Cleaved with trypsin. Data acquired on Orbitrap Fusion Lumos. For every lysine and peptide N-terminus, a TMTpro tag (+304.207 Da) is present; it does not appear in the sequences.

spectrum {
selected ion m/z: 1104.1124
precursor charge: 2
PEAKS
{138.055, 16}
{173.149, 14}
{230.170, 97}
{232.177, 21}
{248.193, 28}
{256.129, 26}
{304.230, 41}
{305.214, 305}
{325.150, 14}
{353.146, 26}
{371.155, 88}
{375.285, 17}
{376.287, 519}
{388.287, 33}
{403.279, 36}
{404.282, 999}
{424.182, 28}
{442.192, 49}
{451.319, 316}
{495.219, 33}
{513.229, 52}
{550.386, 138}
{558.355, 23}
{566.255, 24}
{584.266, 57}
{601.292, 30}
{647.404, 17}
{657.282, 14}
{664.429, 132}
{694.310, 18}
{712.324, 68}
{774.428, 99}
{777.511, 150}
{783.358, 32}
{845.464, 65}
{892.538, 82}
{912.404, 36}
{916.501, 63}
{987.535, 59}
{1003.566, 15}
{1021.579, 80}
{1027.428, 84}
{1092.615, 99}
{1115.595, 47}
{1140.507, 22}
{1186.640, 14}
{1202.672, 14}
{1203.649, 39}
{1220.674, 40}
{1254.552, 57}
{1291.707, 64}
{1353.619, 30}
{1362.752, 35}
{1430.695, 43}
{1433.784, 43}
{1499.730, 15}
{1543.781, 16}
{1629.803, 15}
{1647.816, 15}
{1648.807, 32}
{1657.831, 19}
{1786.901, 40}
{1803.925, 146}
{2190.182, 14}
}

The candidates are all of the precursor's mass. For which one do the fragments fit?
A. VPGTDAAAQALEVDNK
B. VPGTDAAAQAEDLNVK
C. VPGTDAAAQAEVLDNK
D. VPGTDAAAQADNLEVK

Pick B, VPGTDAAAQAEDLNVK. Matching b and y ions: 16 for A, 23 for B, 17 for C and 18 for D.

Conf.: secure
Explained peaks: 451.319 [y1+], 550.386 [y2+], 664.429 [y3+], 777.511 [y4+], 892.538 [y5+], 1021.579 [y6+], 1092.615 [y7+], 1220.674 [y8+], 1291.707 [y9+], 1362.752 [y10+], 1433.784 [y11+], 1803.925 [y15+], 404.282 [b1+], 558.355 [b3+], 774.428 [b5+], 845.464 [b6+], 916.501 [b7+], 987.535 [b8+], 1115.595 [b9+], 1186.640 [b10+], 1430.695 [b12+], 1543.781 [b13+], 1657.831 [b14+], 647.404 [y3-NH3+], 1003.566 [y6-H2O+], 1202.672 [y8-H2O+], 1203.649 [y8-NH3+], 1786.901 [y15-NH3+], 376.287 [a1+], 256.129 [int PGT], 371.155 [int PGTD], 442.192 [int PGTDA], 513.229 [int PGTDAA], 305.214 [tag ion]